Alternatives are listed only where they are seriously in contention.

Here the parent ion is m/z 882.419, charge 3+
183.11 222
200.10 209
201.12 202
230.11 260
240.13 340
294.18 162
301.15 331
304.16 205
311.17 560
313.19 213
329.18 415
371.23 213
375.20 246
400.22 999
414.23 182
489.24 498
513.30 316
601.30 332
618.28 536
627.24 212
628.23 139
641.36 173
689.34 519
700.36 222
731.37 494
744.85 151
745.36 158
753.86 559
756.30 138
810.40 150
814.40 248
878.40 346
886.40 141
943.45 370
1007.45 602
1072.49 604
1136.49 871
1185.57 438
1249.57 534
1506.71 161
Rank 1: VTQAIQSFC[Trioxidation]LEKIEEM[Oxidation]LENAER
Estimated confidence: 0.85
PTMs: trioxidation on C9 and oxidation on M16; Cleavages seen: 17 of 21; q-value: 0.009; Precursor neutral mass: 2644.235 Da; Residues the ladder does not order: V1-T2, S7-C9, E21-R22
Peak identities:
400.22: b4
1136.49: y9
1072.49: y9-CH4SO
1007.45: y8
311.17: b3-H2O
753.86: y12²⁺
618.28: y5
1249.57: y10
689.34: y11²⁺
489.24: y4
731.37: y6
1185.57: y10-CH4SO
329.18: b3
943.45: y8-CH4SO
878.40: y7
301.15: internal TQA
513.30: b5
230.11: internal TQ
814.40: y7-CH4SO
375.20: y3
183.11: b2-H2O
371.23: internal LEK
313.19: internal QAI
200.10: internal QA
304.16: y2
201.12: b2
414.23: internal TQAI
641.36: b6
1506.71: y12
745.36: y12-H2O²⁺ M+1
744.85: y12-H2O²⁺
810.40: y13²⁺

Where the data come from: Sample organism: Homo sapiens. Sample conditions: material: purified recombinant MRN complex with ATM and DNA; strain: Expi293F (expression host); treatment: BS3 crosslinking with 80 bp dsDNA, ATP and ATM; extract: in-gel trypsin digest. enzyme=trypsin. Source instrument: Orbitrap Exploris 480. Fragments with a clear isotope pattern were recalculated as singly charged ions.